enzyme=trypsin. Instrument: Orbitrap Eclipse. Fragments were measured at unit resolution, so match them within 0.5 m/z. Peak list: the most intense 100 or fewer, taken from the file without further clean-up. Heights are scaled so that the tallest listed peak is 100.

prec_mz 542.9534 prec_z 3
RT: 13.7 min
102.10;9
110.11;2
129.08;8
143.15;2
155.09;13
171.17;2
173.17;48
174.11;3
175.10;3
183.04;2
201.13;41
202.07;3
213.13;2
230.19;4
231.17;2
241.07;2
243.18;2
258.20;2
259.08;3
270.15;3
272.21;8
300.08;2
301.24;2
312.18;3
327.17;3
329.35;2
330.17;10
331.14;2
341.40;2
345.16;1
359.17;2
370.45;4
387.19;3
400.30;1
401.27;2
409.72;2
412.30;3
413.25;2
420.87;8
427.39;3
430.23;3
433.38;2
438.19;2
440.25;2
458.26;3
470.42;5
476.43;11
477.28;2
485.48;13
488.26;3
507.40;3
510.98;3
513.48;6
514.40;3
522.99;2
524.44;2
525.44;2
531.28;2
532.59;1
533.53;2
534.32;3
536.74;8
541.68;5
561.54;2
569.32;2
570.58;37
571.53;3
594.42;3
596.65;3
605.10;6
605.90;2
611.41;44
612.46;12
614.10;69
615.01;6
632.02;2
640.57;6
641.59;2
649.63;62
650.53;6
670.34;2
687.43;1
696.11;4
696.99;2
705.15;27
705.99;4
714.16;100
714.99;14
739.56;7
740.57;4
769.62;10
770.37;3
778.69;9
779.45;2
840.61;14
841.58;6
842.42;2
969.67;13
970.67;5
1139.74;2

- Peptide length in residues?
  The peptide is 15 residues long.

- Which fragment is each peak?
  y2: 272.21
y5: 611.41
y6: 739.56
y7: 840.61
y7++: 420.87
y8: 969.67
y8++: 485.48
y10: 1139.74
y10++: 570.58
y11++: 614.10
y12++: 649.63
y13++: 714.16
y14++: 778.69
b2: 201.13
b3: 330.17
b4: 401.27
b5: 488.26
y5-NH3: 594.42
y13-H2O++: 705.15
y14-H2O++: 769.62
b3-H2O: 312.18
a2: 173.17
y8-H2O++ or y13+++: 476.43
y5 M+1: 612.46
y6 M+1: 740.57
y7 M+1: 841.58
y8 M+1: 970.67

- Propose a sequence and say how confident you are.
  AEEASGLETKPNKPR [99%]

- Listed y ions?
  y2, y5, y6, y7, y8, y10, y11, y12, y13 and y14.